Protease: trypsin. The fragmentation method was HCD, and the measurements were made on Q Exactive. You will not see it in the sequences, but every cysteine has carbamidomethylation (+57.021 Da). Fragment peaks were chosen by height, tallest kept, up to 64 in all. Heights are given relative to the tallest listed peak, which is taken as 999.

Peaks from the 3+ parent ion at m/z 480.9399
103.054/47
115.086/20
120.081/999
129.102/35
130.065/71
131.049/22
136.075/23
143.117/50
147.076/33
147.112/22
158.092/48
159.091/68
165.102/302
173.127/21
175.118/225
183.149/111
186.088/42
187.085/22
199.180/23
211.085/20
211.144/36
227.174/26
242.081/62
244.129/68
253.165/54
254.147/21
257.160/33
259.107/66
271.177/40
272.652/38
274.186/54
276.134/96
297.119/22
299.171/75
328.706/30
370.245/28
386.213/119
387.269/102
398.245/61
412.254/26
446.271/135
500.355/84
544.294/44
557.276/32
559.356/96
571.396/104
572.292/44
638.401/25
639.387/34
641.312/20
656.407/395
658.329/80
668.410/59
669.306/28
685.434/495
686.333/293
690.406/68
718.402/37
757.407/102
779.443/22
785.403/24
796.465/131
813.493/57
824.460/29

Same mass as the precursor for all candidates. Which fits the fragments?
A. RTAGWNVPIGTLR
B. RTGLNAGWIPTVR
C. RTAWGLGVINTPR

A: RTAGWNVPIGTLR. b and y ion matches: 10 for A, 3 for B and 3 for C.

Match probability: 99%
Peak labels: 175.118: y1, 446.271: y4, 559.356: y5, 656.407: y6, 328.706: y6++, 165.102: b3++, 386.213: b4, 572.292: b5, 686.333: b6, 785.403: b7, 158.092: y1-NH3, 271.177: y2-NH3, 638.401: y6-H2O, 639.387: y6-NH3, 669.306: b6-NH3, 544.294: a5, 757.407: a7, 159.091: imm(W)